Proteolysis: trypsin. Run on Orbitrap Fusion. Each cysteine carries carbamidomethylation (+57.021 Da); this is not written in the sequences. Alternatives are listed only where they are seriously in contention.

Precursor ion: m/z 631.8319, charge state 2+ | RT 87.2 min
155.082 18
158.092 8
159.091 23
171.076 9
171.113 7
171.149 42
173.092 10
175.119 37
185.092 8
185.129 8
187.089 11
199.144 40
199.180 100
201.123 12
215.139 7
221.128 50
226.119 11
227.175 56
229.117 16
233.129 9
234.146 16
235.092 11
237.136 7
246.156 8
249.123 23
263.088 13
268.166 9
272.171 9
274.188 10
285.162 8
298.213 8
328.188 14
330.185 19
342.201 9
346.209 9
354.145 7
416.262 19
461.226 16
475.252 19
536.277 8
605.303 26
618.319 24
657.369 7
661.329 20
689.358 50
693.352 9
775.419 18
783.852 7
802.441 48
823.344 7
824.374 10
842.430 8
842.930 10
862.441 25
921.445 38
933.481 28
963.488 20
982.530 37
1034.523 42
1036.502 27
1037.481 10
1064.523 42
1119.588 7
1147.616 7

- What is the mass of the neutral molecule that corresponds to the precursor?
  By the relation M = (m/z − 1.00728) × 2, M is 1261.649 Da.

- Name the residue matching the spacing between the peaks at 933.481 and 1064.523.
  A gap of 131.042 fits methionine (M), residue mass 131.040.

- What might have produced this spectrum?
  #1 VVMMLASDQLR | near certain

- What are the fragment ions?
  158.092: y1-NH3+ | 171.149: a2+ | 175.119: y1+ | 199.144: b2+ | 330.185: b3+ | 416.262: y3+ | 461.226: b4+ | 618.319: y5+ | 689.358: y6+ | 802.441: y7+ | 933.481: y8+ | 1064.523: y9+